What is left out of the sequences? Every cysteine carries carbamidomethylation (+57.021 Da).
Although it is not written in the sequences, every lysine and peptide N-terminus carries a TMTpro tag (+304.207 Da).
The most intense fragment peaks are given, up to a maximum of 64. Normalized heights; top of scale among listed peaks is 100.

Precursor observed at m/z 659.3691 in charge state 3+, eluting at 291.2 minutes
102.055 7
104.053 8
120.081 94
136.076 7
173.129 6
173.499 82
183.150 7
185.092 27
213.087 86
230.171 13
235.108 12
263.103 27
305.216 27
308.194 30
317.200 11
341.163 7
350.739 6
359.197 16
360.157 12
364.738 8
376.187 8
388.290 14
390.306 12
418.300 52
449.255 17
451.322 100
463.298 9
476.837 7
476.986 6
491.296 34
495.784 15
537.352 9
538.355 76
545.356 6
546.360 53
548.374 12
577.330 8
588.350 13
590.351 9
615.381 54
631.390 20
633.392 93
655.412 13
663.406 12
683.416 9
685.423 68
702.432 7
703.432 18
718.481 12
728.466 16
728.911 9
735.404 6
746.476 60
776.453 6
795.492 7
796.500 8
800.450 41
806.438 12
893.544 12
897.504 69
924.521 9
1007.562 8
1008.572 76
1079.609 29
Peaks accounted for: 120.081 -> imm(F), 185.092 -> int. PD-CO, 213.087 -> int. PD, 235.108 -> int. FS, 263.103 -> int. FD, 305.216 -> cleaved tag, 360.157 -> int. PDF, 376.187 -> int. LFD, 390.306 -> a1+, 418.300 -> b1+, 449.255 -> y5++, 451.322 -> y1+, 538.355 -> y2+, 546.360 -> b2+, 615.381 -> b3-H2O+, 633.392 -> b3+, 685.423 -> y3+, 718.481 -> a4+, 728.466 -> b4-H2O+, 746.476 -> b4+, 800.450 -> y4+, 893.544 -> b5+, 897.504 -> y5+, 1008.572 -> b6+, 1079.609 -> b7+
ID: LQSLFDAPDFSK (firm)
Modifications: only the fixed ones
Precursor error: -2.9 ppm
Bond coverage: 11 of 11
From protein: Pigment epithelium-derived factor (SERPINF1, Q95121)
Residues: 332-343
Residues whose order the peaks leave open: none

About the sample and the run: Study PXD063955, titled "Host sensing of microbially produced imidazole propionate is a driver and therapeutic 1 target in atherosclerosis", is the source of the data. The sample was sourced from Mus musculus. Protease for the digest: trypsin. MS/MS on Orbitrap Fusion, fragmentation by HCD.